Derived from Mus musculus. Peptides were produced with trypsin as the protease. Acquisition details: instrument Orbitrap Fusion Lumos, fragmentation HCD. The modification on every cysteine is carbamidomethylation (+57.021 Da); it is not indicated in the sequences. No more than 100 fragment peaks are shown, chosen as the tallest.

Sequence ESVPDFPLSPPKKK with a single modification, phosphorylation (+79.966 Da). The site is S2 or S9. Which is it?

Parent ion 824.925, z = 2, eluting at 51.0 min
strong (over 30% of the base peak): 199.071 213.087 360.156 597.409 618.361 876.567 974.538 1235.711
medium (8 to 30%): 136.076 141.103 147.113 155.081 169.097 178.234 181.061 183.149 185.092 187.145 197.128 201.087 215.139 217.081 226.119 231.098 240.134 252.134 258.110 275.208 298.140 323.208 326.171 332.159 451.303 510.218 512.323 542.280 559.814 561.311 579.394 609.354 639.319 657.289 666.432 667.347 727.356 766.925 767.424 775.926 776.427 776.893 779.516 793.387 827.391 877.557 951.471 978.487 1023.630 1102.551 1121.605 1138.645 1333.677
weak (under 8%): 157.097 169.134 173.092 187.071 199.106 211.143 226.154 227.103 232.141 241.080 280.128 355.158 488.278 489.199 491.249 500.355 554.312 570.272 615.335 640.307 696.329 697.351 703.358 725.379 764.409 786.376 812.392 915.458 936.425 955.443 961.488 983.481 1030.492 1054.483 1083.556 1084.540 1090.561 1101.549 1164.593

The modification sits at S9, so the peptide is ESVPDFPLS[Phospho]PPKKK. The observation of b2 at 217.081, y11^2 at 667.347 and y8 at 974.538 is consistent with S9 and inconsistent with S2.

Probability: 99%
Peak assignments: [(147.113, "y1"), (169.134, "int VP-CO"), (183.149, "int PL-CO"), (185.092, "int PD-CO"), (197.128, "int VP"), (199.071, "b2-H2O"), (211.143, "int PL"), (213.087, "int PD"), (217.081, "b2"), (226.154, "int PK"), (275.208, "y2"), (298.140, "b3-H2O"), (323.208, "int PPK"), (360.156, "int PDF"), (451.303, "int PPKK"), (500.355, "y4"), (510.218, "b5-H2O"), (512.323, "y9-H3PO4^2"), (561.311, "y9^2"), (597.409, "y5"), (618.361, "y11-H3PO4^2"), (657.289, "b6-H2O"), (666.432, "y6-H3PO4"), (667.347, "y11^2"), (764.409, "y6"), (775.926, "prec-H3PO4^2"), (776.427, "prec-H3PO4^2 13C"), (779.516, "y7-H3PO4"), (876.567, "y8-H3PO4"), (974.538, "y8"), (1023.630, "y9-H3PO4"), (1121.605, "y9"), (1138.645, "y10-H3PO4"), (1235.711, "y11-H3PO4"), (1333.677, "y11")]